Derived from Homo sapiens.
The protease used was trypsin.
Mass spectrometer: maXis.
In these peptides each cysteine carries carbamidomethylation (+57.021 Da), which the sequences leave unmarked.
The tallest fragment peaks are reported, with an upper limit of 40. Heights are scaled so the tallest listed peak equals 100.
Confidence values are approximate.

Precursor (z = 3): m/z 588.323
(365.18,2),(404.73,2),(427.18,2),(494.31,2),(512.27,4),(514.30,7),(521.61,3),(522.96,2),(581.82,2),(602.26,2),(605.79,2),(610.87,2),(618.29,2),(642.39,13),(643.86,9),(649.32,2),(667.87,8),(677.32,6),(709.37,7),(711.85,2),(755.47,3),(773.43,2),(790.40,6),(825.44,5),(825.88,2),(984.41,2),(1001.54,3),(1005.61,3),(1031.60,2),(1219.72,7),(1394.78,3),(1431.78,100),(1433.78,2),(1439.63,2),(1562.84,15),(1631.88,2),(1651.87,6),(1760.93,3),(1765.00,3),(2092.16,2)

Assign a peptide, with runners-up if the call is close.
ISMPDVDLHLKGPNVK
Match probability: 0.99

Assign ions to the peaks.
y13 = 1431.78 | y14 = 1562.84 | y6 = 642.39 | y12²⁺ = 667.87 | y11 = 1219.72 | y5 = 514.30 | internal PDVDLH = 677.32 | y15²⁺ = 825.44 | y9 = 1005.61 | y14³⁺ = 521.61 | y7 = 755.47 | internal PDVD = 427.18 | y15-H2O = 1631.88